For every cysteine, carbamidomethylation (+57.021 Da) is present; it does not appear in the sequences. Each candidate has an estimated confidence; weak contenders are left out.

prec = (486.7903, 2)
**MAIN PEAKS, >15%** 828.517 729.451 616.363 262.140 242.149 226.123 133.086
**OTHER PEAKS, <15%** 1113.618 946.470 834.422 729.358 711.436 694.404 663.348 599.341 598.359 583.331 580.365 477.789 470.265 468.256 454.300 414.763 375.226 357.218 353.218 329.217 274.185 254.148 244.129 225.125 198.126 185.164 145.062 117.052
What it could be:
* GSVLQILDK	0.99
Formula: C43H77N11O14; Backbone bonds with an ion: 5 of 8; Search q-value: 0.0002; Measured neutral mass: 971.566 Da
Peak identities:
y2 262.14
y3 375.23
y5 616.36
y6 729.45
y7 828.52
y7^2+ 414.76
b2 145.06
b3 244.13
b4 357.22
b6 598.36
b7 711.44
y5-NH3 599.34
b3-H2O 226.12
b7-NH3 694.40
a4 329.22
prec-H2O^2+ 477.79
int(LQ) 242.15
int(VLQI) 454.30

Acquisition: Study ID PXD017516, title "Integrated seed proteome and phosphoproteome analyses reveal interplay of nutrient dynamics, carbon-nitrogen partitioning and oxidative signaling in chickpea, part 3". Sample species: Cicer arietinum. Sample conditions: material: seed; extract: TiO2 phosphopeptide enrichment. The proteins had been digested by trypsin. Note that the instrument was TripleTOF 6600.